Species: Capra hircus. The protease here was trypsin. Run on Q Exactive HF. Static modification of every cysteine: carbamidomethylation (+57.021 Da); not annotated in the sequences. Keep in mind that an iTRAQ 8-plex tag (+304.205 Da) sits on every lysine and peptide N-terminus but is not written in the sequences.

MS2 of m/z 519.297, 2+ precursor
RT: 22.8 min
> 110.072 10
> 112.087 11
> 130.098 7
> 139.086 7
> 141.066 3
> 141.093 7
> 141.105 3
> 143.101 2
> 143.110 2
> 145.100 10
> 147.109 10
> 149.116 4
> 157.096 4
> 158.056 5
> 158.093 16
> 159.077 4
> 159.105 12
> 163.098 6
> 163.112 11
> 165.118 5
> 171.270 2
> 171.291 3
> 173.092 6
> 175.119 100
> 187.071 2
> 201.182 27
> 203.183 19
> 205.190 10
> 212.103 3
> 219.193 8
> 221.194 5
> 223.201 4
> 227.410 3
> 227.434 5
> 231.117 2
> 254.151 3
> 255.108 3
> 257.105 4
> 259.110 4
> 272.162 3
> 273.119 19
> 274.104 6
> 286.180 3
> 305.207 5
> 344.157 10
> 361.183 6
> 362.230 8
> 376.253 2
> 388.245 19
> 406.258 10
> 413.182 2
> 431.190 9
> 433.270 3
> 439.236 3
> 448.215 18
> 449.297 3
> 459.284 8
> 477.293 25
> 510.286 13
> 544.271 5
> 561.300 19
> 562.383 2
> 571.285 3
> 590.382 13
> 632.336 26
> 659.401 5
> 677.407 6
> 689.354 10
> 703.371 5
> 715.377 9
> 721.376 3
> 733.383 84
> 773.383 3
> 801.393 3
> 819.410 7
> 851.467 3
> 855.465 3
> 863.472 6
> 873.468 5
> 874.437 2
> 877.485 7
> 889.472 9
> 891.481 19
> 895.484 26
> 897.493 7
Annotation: 175.12: y(1); 361.18: y(3); 448.22: y(4); 561.30: y(5); 632.34: y(6); 406.26: b(1); 477.29: b(2); 590.38: b(3); 677.41: b(4); 863.47: b(6); 158.09: y(1)-NH3; 273.12: y(2)-NH3; 344.16: y(3)-NH3; 431.19: y(4)-NH3; 544.27: y(5)-NH3; 459.28: b(2)-H2O; 659.40: b(4)-H2O; 449.30: a(2); 562.38: a(3); 510.29: p-H2O^2+; 254.15: int. ALS-H2O; 272.16: int. ALS; 274.10: int. SAD; 112.09: imm(R-NH3)
Candidate peptides:
#1 TALSADR | probable
Mods: only the fixed ones | Chemical formula: C36[13C]7H76N13[15N]O15 | Share of listed intensity explained: 42% | Backbone bonds with an ion: 5 of 6 | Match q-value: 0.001 | Observed mass: 1036.579 Da